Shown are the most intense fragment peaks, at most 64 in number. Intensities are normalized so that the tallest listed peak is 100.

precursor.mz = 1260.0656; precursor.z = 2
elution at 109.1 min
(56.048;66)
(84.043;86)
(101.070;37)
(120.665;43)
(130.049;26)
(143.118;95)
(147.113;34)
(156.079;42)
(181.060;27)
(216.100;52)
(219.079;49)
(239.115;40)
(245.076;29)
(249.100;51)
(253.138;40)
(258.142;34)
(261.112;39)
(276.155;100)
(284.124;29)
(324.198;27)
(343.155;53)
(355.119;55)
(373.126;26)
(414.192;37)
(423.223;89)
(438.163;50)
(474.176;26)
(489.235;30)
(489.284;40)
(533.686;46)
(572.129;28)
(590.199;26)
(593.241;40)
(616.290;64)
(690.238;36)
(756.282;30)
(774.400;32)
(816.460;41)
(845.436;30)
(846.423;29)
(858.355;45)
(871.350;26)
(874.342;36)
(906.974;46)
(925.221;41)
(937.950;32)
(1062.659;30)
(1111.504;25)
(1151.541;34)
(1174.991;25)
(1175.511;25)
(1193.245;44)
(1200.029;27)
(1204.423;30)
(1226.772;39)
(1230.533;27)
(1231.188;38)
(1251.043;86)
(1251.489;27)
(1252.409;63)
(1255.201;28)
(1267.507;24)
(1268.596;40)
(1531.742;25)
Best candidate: AVQDETDDETFFEFAHTLFEK [0.90]
Molecular formula: C114H159N25O40; Error: -0.4 ppm; Matched intensity: 33%; Bonds covered: 9 of 20; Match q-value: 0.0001; Protein match: DsbA family protein (dsbG, I3R405); Position in protein: 135-155; Organism: Haloferax mediterranei; Precursor neutral mass: 2518.117 Da
Peak assignments:
ion	m/z
y1	147.113
y2	276.155
y3	423.223
y6	774.400
y7	845.436
y10	1268.596
y19 2+	1174.991
b4	414.192
b8	874.342
b11	1251.489
y2-H2O	258.142
a2	143.118
precursor-H2O 2+	1251.043
internal-VQD	343.155
internal-QDET	474.176
imm(E-H2O)	84.043
imm(Q)	101.070

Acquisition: The biological material was derived from Haloferax mediterranei ATCC 33500. The sample: strain: R-4 (ATCC 33500); material: membrane fraction (detergent micelles); genotype: wild type; treatment: anaerobic with 50 mM nitrate (denitrifying); time: 6 days anaerobic incubation; medium: 20% salt water with 0.5% yeast extract; extract: Triton X-100 solubilised membrane proteins; method: reversed-phase peptide LC, positive ESI QTOF, Auto MS/MS. The enzyme used for digestion was trypsin. Fragmentation by CID.